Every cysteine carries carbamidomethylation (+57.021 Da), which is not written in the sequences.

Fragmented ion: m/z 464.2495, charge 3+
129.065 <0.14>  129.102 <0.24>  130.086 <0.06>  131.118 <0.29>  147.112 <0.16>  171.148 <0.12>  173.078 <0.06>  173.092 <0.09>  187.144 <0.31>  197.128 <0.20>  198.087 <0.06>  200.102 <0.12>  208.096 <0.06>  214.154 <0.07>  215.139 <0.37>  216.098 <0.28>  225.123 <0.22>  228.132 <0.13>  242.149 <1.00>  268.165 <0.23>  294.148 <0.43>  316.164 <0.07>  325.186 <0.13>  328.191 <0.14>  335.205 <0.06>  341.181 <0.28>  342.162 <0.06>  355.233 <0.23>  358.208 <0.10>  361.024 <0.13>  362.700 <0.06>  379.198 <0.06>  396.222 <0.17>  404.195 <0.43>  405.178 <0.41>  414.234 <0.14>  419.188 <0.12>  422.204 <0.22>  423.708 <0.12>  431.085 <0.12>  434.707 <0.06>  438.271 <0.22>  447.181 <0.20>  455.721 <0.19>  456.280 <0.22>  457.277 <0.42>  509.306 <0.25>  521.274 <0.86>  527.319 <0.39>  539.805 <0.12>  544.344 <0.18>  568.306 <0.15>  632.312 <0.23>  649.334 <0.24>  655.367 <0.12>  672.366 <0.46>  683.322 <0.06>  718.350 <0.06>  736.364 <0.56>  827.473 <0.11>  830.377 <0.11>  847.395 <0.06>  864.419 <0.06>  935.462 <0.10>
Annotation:
| m/z | ion |
|---|---|
| 147.112 | y1 |
| 294.148 | y2 |
| 422.204 | y3 |
| 521.274 | y4 |
| 649.334 | y5 |
| 736.364 | y6 |
| 864.419 | y7 |
| 935.462 | y8 |
| 242.149 | b2 |
| 355.233 | b3 |
| 456.280 | b4 |
| 527.319 | b5 |
| 655.367 | b6 |
| 129.102 | y1-H2O |
| 130.086 | y1-NH3 |
| 358.208 | y3-CH4SO |
| 404.195 | y3-H2O |
| 405.178 | y3-NH3 |
| 457.277 | y4-CH4SO |
| 632.312 | y5-NH3 |
| 672.366 | y6-CH4SO |
| 718.350 | y6-H2O |
| 847.395 | y7-NH3 |
| 423.708 | y7-H2O^2 |
| 225.123 | b2-NH3 |
| 438.271 | b4-H2O |
| 509.306 | b5-H2O |
| 214.154 | a2 |
| 173.092 | internal-TA |
| 187.144 | internal-LT-CO |
| 197.128 | internal-LT-H2O |
| 198.087 | internal-QS-H2O |
| 200.102 | internal-AQ |
| 215.139 | internal-LT |
| 216.098 | internal-QS |
| 228.132 | internal-QV |
| 414.234 | internal-QLTA |
Candidate: LQLTAQSQVQM[Oxidation]K (0.99)
Chemical formula: C58H103N17O20S
Monoisotopic mass: 1389.7286 Da
Bond coverage: 10 of 11

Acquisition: Sample species: Homo sapiens. The digest was prepared with trypsin. Ions fragmented via HCD.